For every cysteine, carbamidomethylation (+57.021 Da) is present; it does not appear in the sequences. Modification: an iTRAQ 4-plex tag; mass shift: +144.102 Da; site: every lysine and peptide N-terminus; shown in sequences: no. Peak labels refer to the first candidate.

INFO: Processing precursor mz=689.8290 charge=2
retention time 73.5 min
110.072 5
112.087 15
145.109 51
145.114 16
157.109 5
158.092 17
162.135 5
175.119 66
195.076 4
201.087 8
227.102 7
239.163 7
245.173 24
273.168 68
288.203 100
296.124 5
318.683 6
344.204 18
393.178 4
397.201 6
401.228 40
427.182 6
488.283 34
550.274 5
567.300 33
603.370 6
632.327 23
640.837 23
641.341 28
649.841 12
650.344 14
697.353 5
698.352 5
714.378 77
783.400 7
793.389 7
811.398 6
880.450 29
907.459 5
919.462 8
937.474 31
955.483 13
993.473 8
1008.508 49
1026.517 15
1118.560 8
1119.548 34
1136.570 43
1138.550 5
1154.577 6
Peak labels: 175.119: y1 +R, 288.203: y2 +L, 488.283: y4 +AE, 714.378: y6 +PE, 273.168: b1 +Q, 344.204: b2 +A, 401.228: b3 +G, 157.109: y1-H2O, 158.092: y1-NH3, 697.353: y6-NH3, 783.400: y7-H3PO4, 880.450: y8-H3PO4, 937.474: y9-H3PO4, 1008.508: y10-H3PO4, 567.300: b5-H3PO4, 793.389: b7-H3PO4, 993.473: b9-H3PO4, 245.173: a1, 640.837: precursor-H3PO4^2, 201.087: int EA, 227.102: int PE, 427.182: int PEAE, 112.087: imm R-NH3, 145.109: cleaved tag, 641.341: precursor-H3PO4^2 iso1
Match: QAGPS(ph)PEAELR, probability 99%
Mods: phosphorylation on S5 | Chemical formula: C52[13C]3H92N16[15N]O22P | Monoisotopic mass: 1377.6411 Da | Error: +1.7 ppm | Matched intensity: 74% | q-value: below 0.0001 | Precursor neutral mass: 1377.643 Da

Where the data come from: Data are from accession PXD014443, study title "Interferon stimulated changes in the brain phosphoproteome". The sample was taken from Mus musculus. Conditions of this sample: material: primary astrocytes; extract: singly phosphorylated peptides; fraction: 2. Enzyme used for proteolysis: trypsin. Spectra from Q Exactive.